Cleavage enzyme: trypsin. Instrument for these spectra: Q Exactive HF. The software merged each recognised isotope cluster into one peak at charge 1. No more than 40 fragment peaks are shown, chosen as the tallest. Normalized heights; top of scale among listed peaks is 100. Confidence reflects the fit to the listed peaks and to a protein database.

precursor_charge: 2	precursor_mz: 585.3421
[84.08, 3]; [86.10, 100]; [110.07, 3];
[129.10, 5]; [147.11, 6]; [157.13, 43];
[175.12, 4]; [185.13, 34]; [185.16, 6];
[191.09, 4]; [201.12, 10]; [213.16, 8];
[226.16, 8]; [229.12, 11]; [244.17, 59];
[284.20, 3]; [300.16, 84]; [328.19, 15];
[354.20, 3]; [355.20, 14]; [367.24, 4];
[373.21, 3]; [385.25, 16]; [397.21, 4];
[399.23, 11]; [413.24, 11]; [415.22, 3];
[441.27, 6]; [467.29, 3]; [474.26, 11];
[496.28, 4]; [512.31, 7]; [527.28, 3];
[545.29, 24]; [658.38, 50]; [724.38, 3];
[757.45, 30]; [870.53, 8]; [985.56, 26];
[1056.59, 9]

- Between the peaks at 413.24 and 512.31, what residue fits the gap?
  The distance between the peaks is 99.07, which fits the residue mass of valine (V), 99.07.

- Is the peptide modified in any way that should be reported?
  No, there is none to report.

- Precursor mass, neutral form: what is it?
  Computed: 1168.670 Da. Method: (m/z − 1.00728) × 2.

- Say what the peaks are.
  147.11 y1 +K, 244.17 y2 +P, 373.21 y3 +E, 474.26 y4 +T, 545.29 y5 +A, 658.38 y6 +I, 757.45 y7 +V, 870.53 y8 +L, 985.56 y9 +D, 1056.59 y10 +A, 185.13 b2 +LA, 300.16 b3 +D, 413.24 b4 +L, 512.31 b5 +V, 129.10 y1-H2O, 226.16 y2-H2O, 355.20 y3-H2O, 527.28 y5-H2O, 157.13 a2, 385.25 a4, 185.16 int. LV-CO, 201.12 int. DL-CO, 213.16 int. LV, 229.12 int. DL, 284.20 int. VIA, 328.19 int. DLV, 399.23 int. ADLV, 415.22 int. IATE, 441.27 int. DLVI, 84.08 imm(K-NH3), 86.10 imm(L/I)

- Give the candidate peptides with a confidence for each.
  #1 LADLVIATEPK: firm, 99%

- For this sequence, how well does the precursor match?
  Theoretical m/z = 585.3424, thus error = -0.6 ppm.

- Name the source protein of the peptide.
  F420-dependent glucose-6-phosphate dehydrogenase (fgd2, A0ABY3YS27), residues 184 to 194.

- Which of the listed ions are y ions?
  y1, y2, y3, y4, y5, y6, y7, y8, y9 and y10.